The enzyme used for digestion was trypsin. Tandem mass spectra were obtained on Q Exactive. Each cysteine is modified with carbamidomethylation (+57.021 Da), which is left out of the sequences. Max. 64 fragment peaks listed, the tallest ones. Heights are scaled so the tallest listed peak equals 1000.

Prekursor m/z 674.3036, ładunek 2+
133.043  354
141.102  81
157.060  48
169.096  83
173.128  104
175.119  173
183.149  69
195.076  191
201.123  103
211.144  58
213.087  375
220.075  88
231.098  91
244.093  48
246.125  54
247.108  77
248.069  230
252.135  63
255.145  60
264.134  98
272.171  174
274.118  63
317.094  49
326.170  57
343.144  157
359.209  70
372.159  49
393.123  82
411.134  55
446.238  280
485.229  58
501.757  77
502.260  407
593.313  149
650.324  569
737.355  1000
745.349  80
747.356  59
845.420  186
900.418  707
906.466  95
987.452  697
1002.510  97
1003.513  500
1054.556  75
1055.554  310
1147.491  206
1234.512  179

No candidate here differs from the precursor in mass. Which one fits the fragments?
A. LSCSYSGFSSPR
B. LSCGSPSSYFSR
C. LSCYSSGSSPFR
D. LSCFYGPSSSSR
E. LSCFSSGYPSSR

Result: A, LSCSYSGFSSPR. Matches (b and y ions) = 10 for A, 5 for B, 8 for C, 5 for D and 6 for E.

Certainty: 99%
Annotation: 175.119 is y1, 272.171 is y2, 446.238 is y4, 650.324 is y6, 737.355 is y7, 900.418 is y8, 987.452 is y9, 1147.491 is y10, 1234.512 is y11, 201.123 is b2, 255.145 is y2-17, 485.229 is y9-18^2+, 343.144 is b3-18, 173.128 is a2, 220.075 is internal SC-28, 248.069 is internal SC, 393.123 is internal CSY-18, 411.134 is internal CSY, 133.043 is imm. C(cam)